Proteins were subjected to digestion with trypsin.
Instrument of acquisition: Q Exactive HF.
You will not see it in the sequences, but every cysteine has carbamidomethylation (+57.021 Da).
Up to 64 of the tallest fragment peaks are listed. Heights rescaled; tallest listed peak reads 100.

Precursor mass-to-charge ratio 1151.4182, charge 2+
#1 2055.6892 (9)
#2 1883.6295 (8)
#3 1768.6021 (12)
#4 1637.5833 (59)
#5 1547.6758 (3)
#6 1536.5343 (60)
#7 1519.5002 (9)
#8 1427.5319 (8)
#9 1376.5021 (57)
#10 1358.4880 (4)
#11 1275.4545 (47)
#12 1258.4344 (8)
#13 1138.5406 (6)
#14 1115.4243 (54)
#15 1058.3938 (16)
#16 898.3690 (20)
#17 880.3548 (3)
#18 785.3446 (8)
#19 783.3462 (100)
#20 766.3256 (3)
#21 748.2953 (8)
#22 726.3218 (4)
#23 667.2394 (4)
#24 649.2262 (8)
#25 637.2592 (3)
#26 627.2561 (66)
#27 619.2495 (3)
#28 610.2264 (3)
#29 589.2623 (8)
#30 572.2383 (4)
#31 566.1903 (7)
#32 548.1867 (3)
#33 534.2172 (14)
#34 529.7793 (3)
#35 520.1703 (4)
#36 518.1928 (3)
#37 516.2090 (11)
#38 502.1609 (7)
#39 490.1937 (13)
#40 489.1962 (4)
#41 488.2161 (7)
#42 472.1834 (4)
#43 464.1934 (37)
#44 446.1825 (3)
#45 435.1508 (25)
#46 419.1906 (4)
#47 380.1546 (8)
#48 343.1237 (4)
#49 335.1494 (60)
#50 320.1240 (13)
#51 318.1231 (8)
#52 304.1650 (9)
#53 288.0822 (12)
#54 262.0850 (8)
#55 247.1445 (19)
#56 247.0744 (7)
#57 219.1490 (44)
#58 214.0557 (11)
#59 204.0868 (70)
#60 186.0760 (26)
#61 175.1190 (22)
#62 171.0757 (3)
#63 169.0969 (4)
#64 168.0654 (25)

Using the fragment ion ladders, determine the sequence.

Charge 2+ and m/z 1151.4182 put the neutral mass of the precursor at 2300.822 Da.

From the C-terminus, the y series, with water plus one proton (19.018) as its origin:
y1 175.1190: +156.1012 = R
y2 335.1494: +160.0304 = C(+57.02)
y3 464.1934: +129.0440 = E
y4 627.2561: +163.0627 = Y
y5 726.3218: +99.0657 = V
y6 783.3462: +57.0244 = G
y7 898.3690: +115.0228 = D
y8 1058.3938: +160.0248 = C(+57.02)
y9 1115.4243: +57.0305 = G
y10 1275.4545: +160.0302 = C(+57.02)
y11 1376.5021: +101.0476 = T
y12 1536.5343: +160.0322 = C(+57.02)
y13 1637.5833: +101.0490 = T
y 2055.6892: +418.1059 = a gap that this step does not resolve
Interval from the last y ion to the full peptide (MH+): 246.14 = a gap that fits F + V (order open)

b series, N-terminal end first, starting from the mass of a proton (1.007):
b2 247.1445: +246.1372 = a gap that fits F + V (order open)
b3 304.1650: +57.0205 = G
b4 419.1906: +115.0256 = D
b5 534.2172: +115.0266 = maybe D
b 1519.5002: +985.2830 = a gap that this step does not resolve

The complement of y 1637.5833 lies 131.04 from b 534.2172: M

Reading, N- to C-terminus: <246.1372>GD<115.0266>MTCTCGCDGVYECR (unresolved stretches are given as masses).

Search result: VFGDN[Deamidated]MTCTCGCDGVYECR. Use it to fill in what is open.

The gap of 246.1372 is VF, calculated 246.137.
The gap of 115.0266 is N[Deamidated], calculated 115.027.
Calculated mass 2300.826 Da; observed 2300.822 Da.

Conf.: 0.99
Peak assignments: y1 at 175.1190, y2 at 335.1494, y3 at 464.1934, y4 at 627.2561, y5 at 726.3218, y6 at 783.3462, y7 at 898.3690, y8 at 1058.3938, y9 at 1115.4243, y10 at 1275.4545, y11 at 1376.5021, y12 at 1536.5343, y13 at 1637.5833, y14 at 1768.6021, y15 at 1883.6295, y17 at 2055.6892, b2 at 247.1445, b3 at 304.1650, b4 at 419.1906, b5 at 534.2172, b13 at 1519.5002, y2-NH3 at 318.1231, y3-H2O at 446.1825, y4-NH3 at 610.2264, y6-NH3 at 766.3256, y7-H2O at 880.3548, y10-NH3 at 1258.4344, y11-H2O at 1358.4880, b5-H2O at 516.2090, b7-H2O at 748.2953, a2 at 219.1490, internal N[Deamidated]M at 247.0744, internal TC at 262.0850, internal GDN[Deamidated] at 288.0822, internal FGD at 320.1240, internal FGDN[Deamidated] at 435.1508